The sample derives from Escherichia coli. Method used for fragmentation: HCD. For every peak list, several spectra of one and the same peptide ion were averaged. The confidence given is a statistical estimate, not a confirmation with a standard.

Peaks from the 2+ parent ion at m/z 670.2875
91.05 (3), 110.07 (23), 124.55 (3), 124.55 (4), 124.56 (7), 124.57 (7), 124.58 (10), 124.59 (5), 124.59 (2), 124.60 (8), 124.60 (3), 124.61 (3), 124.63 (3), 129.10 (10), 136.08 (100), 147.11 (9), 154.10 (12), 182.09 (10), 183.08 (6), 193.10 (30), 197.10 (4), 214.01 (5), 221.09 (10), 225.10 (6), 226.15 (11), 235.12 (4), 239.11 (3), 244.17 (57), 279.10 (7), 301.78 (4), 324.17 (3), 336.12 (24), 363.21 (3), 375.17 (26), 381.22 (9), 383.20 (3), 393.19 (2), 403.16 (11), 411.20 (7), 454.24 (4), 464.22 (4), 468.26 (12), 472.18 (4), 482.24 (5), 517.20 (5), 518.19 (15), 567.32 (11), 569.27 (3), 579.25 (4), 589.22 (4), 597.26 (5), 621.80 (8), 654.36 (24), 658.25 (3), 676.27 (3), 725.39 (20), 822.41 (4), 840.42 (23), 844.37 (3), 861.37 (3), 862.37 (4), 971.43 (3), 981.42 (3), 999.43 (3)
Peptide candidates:
1. QAGY[+79.9663]DASVSHPK	80%
2. QAGYDAS[+79.9663]VSHPK	20%
Positional isomers that this scan does not fully resolve.
From protein: Copper-exporting P-type ATPase (copA, Q59385); Position in protein: 58-69; Organism: Escherichia coli
Ion assignments (top candidate): 110.07 is immonium H | 129.10 is y1-18 | 136.08 is immonium Y | 147.11 is y1 | 182.09 is b2-18 | 183.08 is b2-17 | 197.10 is int(SH-28) | 225.10 is int(SH) | 226.15 is y2-18 | 235.12 is int(HP) | 239.11 is b3-18 | 244.17 is y2 | 324.17 is int(VSH) | 363.21 is y3-18 | 381.22 is y3 | 411.20 is int(SVSH) | 468.26 is y4 | 567.32 is y5 | 654.36 is y6 | 725.39 is y7 | 822.41 is y8-18 | 840.42 is y8